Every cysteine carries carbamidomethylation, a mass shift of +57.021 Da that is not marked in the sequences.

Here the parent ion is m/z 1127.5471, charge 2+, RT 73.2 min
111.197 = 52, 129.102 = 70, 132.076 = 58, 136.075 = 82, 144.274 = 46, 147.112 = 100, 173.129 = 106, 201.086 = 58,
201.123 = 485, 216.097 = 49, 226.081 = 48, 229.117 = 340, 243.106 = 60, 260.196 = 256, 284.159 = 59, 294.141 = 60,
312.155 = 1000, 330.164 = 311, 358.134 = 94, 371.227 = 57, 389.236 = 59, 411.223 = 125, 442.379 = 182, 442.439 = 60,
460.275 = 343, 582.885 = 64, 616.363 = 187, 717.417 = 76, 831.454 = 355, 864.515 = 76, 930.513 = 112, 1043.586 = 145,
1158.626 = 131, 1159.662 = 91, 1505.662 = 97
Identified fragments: {"y1 +K": 147.112, "y2 +L": 260.196, "y3 +E": 389.236, "y4 +A": 460.275, "y6 +GV": 616.363, "y7 +T": 717.417, "y8 +N": 831.454, "y9 +V": 930.513, "y11 +DL": 1158.626, "b2 +DL": 229.117, "b3 +T": 330.164, "y1-H2O": 129.102, "y3-H2O": 371.227, "b3-H2O": 312.155, "b4-H2O": 411.223, "a2": 201.123, "AE internal": 201.086, "NT internal": 216.097, "NQ internal": 243.106, "NQD internal": 358.134, "imm. Y": 136.075}
Suggested sequence: DLTVNQDYM[Oxidation]DLVNTGVAELK, 0.99
Calculated monoisotopic mass: 2253.0835 Da | Precursor error: -1.7 ppm | Bonds covered: 11 of 19 | Protein match: Lipoprotein (HMPREF9195_01444, A0AA87NQL0) | Location: 118-137 | Observed mass: 2253.080 Da

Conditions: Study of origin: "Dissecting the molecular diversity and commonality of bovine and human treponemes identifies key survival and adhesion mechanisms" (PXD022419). Sample conditions: material: cell pellet. Enzyme: trypsin. The mass spectrometer used for acquisition was Q Exactive.